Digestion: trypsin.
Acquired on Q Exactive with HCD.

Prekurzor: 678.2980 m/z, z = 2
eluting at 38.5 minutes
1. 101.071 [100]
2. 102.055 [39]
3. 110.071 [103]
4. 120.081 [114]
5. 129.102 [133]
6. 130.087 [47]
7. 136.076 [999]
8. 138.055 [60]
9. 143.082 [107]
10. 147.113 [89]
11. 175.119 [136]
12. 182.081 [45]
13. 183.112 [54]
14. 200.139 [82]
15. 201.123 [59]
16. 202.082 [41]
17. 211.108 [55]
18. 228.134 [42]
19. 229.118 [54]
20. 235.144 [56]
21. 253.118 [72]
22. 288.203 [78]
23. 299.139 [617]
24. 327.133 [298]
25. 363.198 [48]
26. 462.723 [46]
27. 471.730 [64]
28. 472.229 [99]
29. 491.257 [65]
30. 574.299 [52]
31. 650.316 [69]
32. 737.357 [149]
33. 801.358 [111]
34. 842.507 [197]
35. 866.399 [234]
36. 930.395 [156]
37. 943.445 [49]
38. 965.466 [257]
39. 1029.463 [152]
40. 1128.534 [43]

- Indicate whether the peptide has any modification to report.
  Yes. Mods: oxidation on M6.

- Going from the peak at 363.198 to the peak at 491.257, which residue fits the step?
  Delta = 128.059; match: glutamine (Q) (residue mass 128.059).

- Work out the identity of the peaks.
  175.119 = y(1) +R, 363.198 = y(3) +ST, 491.257 = y(4) +Q, 801.358 = y(6) +YM[Oxidation], 930.395 = y(7) +E, 1029.463 = y(8) +V, 327.133 = b(2) +YY, 737.357 = y(6)-CH4SO, 866.399 = y(7)-CH4SO, 965.466 = y(8)-CH4SO, 1128.534 = y(9)-CH4SO, 299.139 = a(2), 201.123 = int. VE-CO, 211.108 = int. VE-H2O, 229.118 = int. VE, 101.071 = Q immonium, 102.055 = E immonium, 136.076 = Y immonium

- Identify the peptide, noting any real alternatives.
  YYVEYM[Oxidation]QSTR (confidence 0.99)

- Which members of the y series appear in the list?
  y1, y3, y4, y6, y7 and y8.

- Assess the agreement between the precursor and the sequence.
  Expected m/z 678.3005; deviation -3.6 ppm.